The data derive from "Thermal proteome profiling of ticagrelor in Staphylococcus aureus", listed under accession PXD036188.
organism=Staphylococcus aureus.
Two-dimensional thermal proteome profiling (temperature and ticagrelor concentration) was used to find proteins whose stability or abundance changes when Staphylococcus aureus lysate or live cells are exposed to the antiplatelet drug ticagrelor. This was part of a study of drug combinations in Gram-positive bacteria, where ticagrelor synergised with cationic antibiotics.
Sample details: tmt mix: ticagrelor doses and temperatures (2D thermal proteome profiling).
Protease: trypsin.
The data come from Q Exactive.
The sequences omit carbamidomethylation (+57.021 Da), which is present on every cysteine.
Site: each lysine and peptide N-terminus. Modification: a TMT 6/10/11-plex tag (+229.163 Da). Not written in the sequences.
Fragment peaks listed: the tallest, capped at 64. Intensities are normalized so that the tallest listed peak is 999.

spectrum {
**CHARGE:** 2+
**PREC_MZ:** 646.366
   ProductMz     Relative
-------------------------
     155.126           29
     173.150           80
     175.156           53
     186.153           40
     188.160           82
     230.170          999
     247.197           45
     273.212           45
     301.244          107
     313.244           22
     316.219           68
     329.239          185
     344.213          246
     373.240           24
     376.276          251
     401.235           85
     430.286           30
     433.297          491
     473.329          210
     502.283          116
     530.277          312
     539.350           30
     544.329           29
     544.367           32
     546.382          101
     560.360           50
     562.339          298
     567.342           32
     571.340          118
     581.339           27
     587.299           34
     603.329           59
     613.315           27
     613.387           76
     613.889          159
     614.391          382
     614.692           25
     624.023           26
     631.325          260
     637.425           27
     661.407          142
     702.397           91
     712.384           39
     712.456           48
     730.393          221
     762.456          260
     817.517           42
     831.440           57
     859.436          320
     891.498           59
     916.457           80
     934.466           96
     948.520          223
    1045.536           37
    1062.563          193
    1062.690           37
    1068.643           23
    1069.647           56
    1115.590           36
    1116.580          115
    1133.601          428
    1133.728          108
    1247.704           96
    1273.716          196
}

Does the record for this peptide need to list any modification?
None to report.

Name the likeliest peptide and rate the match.
NGETVEGK [0.99]

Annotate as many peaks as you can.
376.276 y1 +K
433.297 y2 +G
562.339 y3 +E
661.407 y4 +V
762.456 y5 +T
891.498 y6 +E
948.520 y7 +G
344.213 b1 +N
401.235 b2 +G
530.277 b3 +E
631.325 b4 +T
730.393 b5 +V
859.436 b6 +E
916.457 b7 +G
544.329 y3-18
613.315 b4-18
712.384 b5-18
316.219 a1
373.240 a2
502.283 a3
603.329 a4
702.397 a5
831.440 a6
230.170 whole tag

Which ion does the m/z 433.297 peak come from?
Ion y2 is the peak at m/z 433.297: the last 2 residues (GK), charge 1+.

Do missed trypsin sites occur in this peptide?
None.

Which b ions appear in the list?
b1, b2, b3, b4, b5, b6 and b7.